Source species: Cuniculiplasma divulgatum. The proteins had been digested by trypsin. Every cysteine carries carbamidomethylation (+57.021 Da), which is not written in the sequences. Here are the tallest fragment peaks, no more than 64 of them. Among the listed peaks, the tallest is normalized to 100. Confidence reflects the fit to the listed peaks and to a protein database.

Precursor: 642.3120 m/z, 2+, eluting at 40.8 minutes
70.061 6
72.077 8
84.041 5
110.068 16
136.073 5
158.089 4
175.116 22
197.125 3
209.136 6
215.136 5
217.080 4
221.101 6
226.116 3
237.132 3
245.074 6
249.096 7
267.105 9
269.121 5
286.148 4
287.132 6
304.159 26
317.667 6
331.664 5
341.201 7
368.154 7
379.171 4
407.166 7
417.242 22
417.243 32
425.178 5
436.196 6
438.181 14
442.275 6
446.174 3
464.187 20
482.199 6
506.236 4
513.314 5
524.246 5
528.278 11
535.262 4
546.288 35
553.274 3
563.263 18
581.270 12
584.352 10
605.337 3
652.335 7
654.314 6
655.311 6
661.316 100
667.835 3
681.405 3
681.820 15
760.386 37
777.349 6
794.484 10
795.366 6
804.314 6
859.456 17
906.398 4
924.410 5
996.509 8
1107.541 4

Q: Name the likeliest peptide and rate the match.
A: GTEHVVDEIER (confidence 0.99)

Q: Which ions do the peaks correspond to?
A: 158.089 y1-17, 175.116 y1, 286.148 y2-18, 287.132 y2-17, 304.159 y2, 368.154 internal TEH, 407.166 b4-18, 417.243 y3, 425.178 b4, 506.236 b5-18, 524.246 b5, 528.278 y4-18, 546.288 y4, 661.316 y5, 760.386 y6, 859.456 y7, 996.509 y8, 1107.541 y9-18